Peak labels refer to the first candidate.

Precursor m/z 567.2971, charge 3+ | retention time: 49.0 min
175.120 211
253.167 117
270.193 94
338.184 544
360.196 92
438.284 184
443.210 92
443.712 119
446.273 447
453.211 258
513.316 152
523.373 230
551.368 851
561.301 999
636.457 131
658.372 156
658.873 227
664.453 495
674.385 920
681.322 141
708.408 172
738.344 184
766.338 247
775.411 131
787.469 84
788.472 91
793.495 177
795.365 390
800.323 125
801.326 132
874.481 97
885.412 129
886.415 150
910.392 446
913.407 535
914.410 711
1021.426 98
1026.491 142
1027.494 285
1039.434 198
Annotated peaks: 175.120 [y1], 446.273 [y3], 561.301 [y4], 674.385 [y5], 787.469 [y6], 766.338 [b7], 913.407 [b8], 1026.491 [b9], 738.344 [a7], 885.412 [a8]
Call: LPTHDSDFIIDTK[Acetyl]R
Probability correct: 90%
Next best: none found
Mods: acetylation on K13; Chemical formula: C75H118N20O25; Matched intensity: 35%; Bonds covered: 6 of 13; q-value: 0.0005; Taxon: Saccharomyces cerevisiae; Residues whose order the peaks leave open: L1-D7, T12-K13

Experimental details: The sample was taken from Saccharomyces cerevisiae. Proteins were digested with trypsin. For these measurements the instrument was Orbitrap Eclipse and fragmentation was done by HCD.